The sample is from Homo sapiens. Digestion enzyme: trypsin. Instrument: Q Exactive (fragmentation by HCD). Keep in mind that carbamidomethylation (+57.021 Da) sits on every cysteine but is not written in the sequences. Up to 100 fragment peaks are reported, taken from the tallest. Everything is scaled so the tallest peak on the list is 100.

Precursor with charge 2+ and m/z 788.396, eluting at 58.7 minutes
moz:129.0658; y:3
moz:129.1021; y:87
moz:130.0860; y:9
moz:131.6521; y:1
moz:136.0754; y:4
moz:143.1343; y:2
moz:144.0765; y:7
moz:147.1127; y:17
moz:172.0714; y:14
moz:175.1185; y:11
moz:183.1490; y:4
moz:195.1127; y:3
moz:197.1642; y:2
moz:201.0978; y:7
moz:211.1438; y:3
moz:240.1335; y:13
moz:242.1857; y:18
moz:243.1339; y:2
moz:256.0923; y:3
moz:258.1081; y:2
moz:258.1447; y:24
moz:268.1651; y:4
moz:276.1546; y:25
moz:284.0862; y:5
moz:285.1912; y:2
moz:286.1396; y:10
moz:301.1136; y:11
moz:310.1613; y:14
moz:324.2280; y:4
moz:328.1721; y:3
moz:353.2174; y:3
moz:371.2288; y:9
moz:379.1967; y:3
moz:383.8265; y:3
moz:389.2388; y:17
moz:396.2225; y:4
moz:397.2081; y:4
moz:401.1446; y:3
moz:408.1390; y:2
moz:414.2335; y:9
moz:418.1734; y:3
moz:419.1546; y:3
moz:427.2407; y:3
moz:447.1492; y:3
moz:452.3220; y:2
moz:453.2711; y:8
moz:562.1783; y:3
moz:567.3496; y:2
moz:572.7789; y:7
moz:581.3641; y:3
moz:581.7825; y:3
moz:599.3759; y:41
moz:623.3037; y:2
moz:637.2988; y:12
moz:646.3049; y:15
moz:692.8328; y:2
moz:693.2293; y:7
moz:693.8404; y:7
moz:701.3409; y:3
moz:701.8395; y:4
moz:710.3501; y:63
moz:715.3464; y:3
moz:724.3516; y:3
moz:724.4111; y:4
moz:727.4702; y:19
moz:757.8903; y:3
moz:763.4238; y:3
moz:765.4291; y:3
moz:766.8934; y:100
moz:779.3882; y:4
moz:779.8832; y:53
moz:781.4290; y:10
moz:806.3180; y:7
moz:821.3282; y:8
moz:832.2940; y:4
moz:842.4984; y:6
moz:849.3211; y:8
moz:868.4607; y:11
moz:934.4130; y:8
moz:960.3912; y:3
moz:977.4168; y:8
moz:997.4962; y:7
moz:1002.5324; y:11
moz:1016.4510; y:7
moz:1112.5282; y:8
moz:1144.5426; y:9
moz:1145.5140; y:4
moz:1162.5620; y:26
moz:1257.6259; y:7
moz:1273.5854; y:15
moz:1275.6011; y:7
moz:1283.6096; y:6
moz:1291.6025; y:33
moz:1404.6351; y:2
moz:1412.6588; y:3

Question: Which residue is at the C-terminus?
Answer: It is lysine (K).

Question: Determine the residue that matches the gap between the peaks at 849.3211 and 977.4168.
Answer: Peak-to-peak difference 128.0957; matches lysine (K), residue mass 128.0950.

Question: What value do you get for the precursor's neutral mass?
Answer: Multiplying (m/z − 1.00728) by 2 gives a neutral mass of 1574.777 Da.

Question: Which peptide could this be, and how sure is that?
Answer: (+43.01)-LKECCDKPLLEK - probable

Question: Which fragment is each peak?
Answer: a1+ at 129.1021; y1-NH3+ at 130.0860; y1+ at 147.1127; int PL-CO at 183.1490; int PL at 211.1438; int LE at 243.1339; y2-H2O+ at 258.1447; b2-NH3+ at 268.1651; y2+ at 276.1546; b2+ at 285.1912; int PLL at 324.2280; y3-H2O+ at 371.2288; y3+ at 389.2388; b3-H2O+ at 396.2225; b3-NH3+ at 397.2081; b3+ at 414.2335; int KEC at 418.1734; int KPLL at 452.3220; int PLLE at 453.2711; y9-H2O++ at 572.7789; y5-H2O+ at 581.3641; y9++ at 581.7825; y5+ at 599.3759; y10-H2O++ at 637.2988; y10++ at 646.3049; y11-H2O++ at 701.3409; y11-NH3++ at 701.8395; y11++ at 710.3501; b11++ at 715.3464; y6+ at 727.4702; p-H2O++ at 779.3882; p-NH3++ at 779.8832; a6+ at 821.3282; b6-NH3+ at 832.2940; y7+ at 842.4984; b6+ at 849.3211; b7-NH3+ at 960.3912; b7+ at 977.4168; y8+ at 1002.5324; y9-H2O+ at 1144.5426; y9+ at 1162.5620; y10-H2O+ at 1273.5854; b10-NH3+ at 1283.6096; y10+ at 1291.6025; b11-NH3+ at 1412.6588

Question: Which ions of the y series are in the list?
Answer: y1, y2, y3, y5, y6, y7, y8, y9, y10 and y11.

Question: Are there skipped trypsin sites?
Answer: The enzyme failed to cut after K2, giving a count of 1.

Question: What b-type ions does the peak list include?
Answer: b2, b3, b6, b7 and b11.